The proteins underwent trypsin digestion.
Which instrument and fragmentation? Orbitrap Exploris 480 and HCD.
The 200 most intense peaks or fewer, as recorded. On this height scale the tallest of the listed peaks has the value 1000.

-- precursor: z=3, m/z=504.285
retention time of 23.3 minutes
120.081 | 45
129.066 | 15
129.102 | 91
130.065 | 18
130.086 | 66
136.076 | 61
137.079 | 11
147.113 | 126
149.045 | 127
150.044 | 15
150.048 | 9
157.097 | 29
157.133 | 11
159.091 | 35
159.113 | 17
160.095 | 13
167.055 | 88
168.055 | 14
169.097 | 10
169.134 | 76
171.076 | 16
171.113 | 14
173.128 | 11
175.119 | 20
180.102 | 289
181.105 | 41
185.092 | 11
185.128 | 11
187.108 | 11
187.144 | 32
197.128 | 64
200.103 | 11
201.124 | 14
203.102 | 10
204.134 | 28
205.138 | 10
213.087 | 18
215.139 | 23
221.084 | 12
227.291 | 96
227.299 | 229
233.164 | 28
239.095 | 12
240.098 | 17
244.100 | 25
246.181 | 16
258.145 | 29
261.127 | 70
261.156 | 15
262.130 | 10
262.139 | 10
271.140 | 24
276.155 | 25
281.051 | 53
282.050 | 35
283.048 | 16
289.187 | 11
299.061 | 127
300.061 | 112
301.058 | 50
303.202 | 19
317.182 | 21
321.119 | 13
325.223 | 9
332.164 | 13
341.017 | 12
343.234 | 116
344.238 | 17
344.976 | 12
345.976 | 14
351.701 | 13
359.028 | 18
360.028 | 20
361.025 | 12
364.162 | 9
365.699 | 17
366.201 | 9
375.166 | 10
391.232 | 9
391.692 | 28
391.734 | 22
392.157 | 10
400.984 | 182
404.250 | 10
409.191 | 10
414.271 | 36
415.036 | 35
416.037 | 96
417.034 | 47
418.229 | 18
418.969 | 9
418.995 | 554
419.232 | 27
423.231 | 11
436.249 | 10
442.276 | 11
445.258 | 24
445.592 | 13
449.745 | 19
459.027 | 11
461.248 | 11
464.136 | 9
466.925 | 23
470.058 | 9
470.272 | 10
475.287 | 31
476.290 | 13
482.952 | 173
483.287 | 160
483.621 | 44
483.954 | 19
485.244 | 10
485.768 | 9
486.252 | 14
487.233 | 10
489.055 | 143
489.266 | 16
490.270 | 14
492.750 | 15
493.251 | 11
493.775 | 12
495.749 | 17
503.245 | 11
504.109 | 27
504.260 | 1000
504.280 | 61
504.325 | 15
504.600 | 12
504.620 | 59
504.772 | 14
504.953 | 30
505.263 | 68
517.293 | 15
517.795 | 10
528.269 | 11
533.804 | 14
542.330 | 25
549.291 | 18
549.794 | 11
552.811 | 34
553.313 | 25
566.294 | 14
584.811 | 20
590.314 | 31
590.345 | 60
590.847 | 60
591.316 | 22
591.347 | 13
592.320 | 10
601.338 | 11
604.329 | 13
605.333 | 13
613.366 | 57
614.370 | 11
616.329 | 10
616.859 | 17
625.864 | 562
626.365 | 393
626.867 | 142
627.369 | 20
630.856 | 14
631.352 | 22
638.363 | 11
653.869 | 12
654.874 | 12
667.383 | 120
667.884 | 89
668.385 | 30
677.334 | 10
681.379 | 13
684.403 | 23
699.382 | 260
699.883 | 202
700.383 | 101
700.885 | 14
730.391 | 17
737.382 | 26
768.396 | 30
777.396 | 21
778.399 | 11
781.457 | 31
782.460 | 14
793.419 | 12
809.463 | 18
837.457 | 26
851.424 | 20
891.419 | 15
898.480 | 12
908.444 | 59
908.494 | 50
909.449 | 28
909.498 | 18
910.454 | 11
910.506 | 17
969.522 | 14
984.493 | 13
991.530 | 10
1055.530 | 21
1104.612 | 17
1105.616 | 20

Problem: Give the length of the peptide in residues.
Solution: 14 residues in total.

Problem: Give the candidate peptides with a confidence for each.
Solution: LM[Oxidation]ALREPAAQAPVK
Confidence: very high, 99%

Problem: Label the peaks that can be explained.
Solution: 625.864 is y12(2+), 626.365 is y12(2+) 13C, 699.382 is y13(2+), 699.883 is y13(2+) 13C, 482.952 is p-CH4SO(3+), 483.287 is p-CH4SO(3+) 13C, 626.867 is y12(2+) 13C2, 147.113 is y1, 667.383 is y7-NH3, 343.234 is y3, 700.383 is y13(2+) 13C2, 129.102 is y1-H2O, 261.127 is b2, 130.086 is y1-NH3, 197.128 is b2-CH4SO, 590.847 is y11(2+) 13C, 590.345 is y11(2+), 613.366 is y6, 483.621 is p-CH4SO(3+) 13C2, 414.271 is y4, 781.457 is y8, 668.385 is y7-NH3 13C, 542.330 is y5, 271.140 is internal AAQ, 684.403 is y7, 584.811 is b11(2+), 627.369 is y12(2+) 13C3, 1105.616 is b11-CH4SO 13C, 449.745 is b8(2+), 483.954 is p-CH4SO(3+) 13C3, 549.291 is b10(2+), 344.238 is y3 13C, 730.391 is b6, 616.859 is y12-H2O(2+), 365.699 is b6(2+), 1104.612 is b11-CH4SO, 246.181 is y2, 533.804 is y10(2+), 782.460 is y8 13C, 969.522 is b9, 700.885 is y13(2+) 13C3, 591.347 is y11(2+) 13C2, 332.164 is b3, 898.480 is b8, 549.794 is b10(2+) 13C, 614.370 is y6 13C, 470.272 is internal ALRE, 262.130 is b2 13C, 366.201 is b6(2+) 13C, 325.223 is y3-H2O, 391.232 is y8(2+)

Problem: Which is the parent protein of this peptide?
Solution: Immunoglobulin delta heavy chain (P0DOX3), residues 390 to 403 (shared; other genes: 1).

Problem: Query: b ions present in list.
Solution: b2, b3, b6, b8, b9, b10 and b11.

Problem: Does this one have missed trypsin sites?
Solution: It contains 1, located after R5.